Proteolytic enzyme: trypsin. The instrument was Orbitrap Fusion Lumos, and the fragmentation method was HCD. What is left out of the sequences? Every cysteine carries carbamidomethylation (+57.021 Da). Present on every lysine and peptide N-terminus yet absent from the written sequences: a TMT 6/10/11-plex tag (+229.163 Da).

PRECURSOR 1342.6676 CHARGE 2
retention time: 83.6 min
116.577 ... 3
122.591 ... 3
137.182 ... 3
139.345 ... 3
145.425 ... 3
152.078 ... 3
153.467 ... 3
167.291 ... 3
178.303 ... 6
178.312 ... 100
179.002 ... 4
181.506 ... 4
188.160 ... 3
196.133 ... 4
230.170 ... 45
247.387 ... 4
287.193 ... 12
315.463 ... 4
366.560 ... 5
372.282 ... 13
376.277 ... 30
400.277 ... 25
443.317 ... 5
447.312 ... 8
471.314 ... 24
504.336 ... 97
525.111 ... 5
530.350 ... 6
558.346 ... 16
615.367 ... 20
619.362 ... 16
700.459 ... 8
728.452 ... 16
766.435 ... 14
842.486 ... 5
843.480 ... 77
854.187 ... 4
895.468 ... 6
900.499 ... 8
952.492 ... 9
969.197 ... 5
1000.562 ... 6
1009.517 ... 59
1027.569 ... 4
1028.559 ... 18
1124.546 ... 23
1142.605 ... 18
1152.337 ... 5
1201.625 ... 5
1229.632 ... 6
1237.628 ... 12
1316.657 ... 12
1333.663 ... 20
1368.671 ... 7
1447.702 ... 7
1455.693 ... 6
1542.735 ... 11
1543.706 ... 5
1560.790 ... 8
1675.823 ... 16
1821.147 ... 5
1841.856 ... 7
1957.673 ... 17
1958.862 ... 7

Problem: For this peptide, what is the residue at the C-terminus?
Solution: It is lysine (K).

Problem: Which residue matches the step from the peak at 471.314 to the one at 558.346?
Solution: The gap equals 87.032 and corresponds to serine (S), which has a residue mass of 87.032.

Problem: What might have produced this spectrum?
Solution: GLASGLN(deam)GQNSSMIDGGEFDGAK, probability 99%

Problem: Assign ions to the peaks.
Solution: 230.170: whole tag, 287.193: b1, 372.282: a2, 376.277: y1, 400.277: b2, 443.317: a3, 447.312: y2, 471.314: b3, 504.336: y3, 530.350: a4, 558.346: b4, 615.367: b5, 619.362: y4, 700.459: a6, 728.452: b6, 766.435: y5, 843.480: b7, 895.468: y6, 900.499: b8, 952.492: y7, 1000.562: a9, 1009.517: y8, 1028.559: b9, 1124.546: y9, 1142.605: b10, 1229.632: b11, 1237.628: y10, 1316.657: b12, 1333.663: p-H2O^2, 1368.671: y11, 1447.702: b13, 1455.693: y12, 1542.735: y13, 1560.790: b14, 1675.823: b15, 1841.856: y16

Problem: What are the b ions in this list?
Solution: b1, b2, b3, b4, b5, b6, b7, b8, b9, b10, b11, b12, b13, b14 and b15.

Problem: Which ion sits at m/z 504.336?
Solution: The ion observed at m/z 504.336 is y3. It represents the last 3 residues (GAK), charge 1+.

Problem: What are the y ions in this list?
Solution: y1, y2, y3, y4, y5, y6, y7, y8, y9, y10, y11, y12, y13 and y16.

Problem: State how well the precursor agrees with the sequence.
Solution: The error is +1.5 ppm relative to the theoretical m/z of 1342.6655.